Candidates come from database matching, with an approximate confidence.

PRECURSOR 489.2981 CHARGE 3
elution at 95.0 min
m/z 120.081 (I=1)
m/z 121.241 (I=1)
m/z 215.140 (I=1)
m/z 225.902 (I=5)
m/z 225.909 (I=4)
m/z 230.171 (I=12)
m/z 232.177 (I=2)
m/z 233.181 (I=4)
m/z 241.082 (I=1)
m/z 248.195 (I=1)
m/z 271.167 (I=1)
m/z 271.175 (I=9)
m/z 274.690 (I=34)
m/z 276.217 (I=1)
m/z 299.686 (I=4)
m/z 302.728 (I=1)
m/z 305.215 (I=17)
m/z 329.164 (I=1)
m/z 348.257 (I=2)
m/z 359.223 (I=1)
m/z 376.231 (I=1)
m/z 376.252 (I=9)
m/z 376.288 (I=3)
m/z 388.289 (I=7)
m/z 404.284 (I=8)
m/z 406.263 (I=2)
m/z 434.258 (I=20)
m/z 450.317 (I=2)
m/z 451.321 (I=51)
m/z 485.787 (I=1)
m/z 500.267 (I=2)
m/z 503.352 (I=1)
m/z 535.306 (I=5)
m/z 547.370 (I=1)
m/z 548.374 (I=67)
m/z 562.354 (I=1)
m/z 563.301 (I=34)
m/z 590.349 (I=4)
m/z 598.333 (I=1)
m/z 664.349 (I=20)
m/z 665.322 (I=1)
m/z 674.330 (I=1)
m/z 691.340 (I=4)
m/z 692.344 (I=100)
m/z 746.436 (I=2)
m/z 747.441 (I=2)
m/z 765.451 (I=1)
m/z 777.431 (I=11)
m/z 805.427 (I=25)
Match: (tmtpro)-EEELLPK(tmtpro) (0.95)
PTMs: a TMTpro tag on the N-terminus and a TMTpro tag on K7 | Chemical formula: C54[13C]14H114N10[15N]4O20 | Calculated mass: 1464.8685 Da | Explained intensity: 79% | Protein match: Retinol dehydrogenase 14 (Rdh14, A6HAN7) | Residues: 306-312 | Organism: Rattus norvegicus | Neutral mass: 1464.872 Da
Fragment annotation:
* 274.690 = y2^2
* 305.215 = intact tag
* 406.263 = a1
* 434.258 = b1
* 451.321 = y1
* 535.306 = a2
* 548.374 = y2
* 563.301 = b2
* 664.349 = a3
* 674.330 = b3-18
* 692.344 = b3
* 777.431 = a4
* 805.427 = b4

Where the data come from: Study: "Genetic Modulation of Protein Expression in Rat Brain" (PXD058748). The sample material stems from Rattus norvegicus. The peptides come from proteins digested with trypsin. Run on Orbitrap Fusion, fragmented with HCD.